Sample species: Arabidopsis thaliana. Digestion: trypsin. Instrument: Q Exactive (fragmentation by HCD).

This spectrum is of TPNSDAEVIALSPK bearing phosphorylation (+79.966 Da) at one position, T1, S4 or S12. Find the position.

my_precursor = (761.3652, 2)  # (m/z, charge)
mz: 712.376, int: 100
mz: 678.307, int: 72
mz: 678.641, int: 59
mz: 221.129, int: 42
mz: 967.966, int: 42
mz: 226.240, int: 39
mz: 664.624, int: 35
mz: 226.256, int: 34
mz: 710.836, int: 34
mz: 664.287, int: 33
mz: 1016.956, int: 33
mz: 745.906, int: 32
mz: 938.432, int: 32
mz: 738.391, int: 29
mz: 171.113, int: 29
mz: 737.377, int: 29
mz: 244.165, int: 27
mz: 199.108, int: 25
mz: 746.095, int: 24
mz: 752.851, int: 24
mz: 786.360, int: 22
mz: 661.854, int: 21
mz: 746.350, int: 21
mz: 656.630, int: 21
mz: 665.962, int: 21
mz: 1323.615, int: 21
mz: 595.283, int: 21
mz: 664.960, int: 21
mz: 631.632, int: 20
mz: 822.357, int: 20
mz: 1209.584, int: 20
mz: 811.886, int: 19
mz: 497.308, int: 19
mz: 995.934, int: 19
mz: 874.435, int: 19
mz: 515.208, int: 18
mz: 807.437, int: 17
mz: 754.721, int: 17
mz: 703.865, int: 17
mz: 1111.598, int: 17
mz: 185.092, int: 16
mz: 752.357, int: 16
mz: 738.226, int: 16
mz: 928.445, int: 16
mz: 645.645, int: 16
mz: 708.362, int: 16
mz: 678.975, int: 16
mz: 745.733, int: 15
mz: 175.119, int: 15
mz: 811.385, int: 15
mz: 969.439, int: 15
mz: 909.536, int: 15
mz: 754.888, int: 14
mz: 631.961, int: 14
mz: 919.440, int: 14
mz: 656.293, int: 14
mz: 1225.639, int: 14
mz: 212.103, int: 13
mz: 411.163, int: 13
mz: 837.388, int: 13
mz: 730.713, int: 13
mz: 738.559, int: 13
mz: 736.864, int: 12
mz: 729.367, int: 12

So it is S12: TPNSDAEVIALS[Phospho]PK. The signal assigned to b5+ at 515.208, y5+ at 595.283 and y7+ at 807.437 is compatible with S12 and not with S4. Judged by b2+ at 199.108, y13++ at 710.836 and y12+ at 1323.615, the fit is to S12 and not to T1.

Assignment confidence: 0.99
Fragment annotation:
171.113  a2+
199.108  b2+
244.165  y2+
411.163  y3+
497.308  y5-H3PO4+
515.208  b5+
595.283  y5+
661.854  y13-H3PO4++
708.362  y6+
710.836  y13++
712.376  p-H3PO4++
752.357  p-H2O++
752.851  p-NH3++
807.437  y7+
909.536  y9-H3PO4+
1111.598  y11-H3PO4+
1209.584  y11+
1225.639  y12-H3PO4+
1323.615  y12+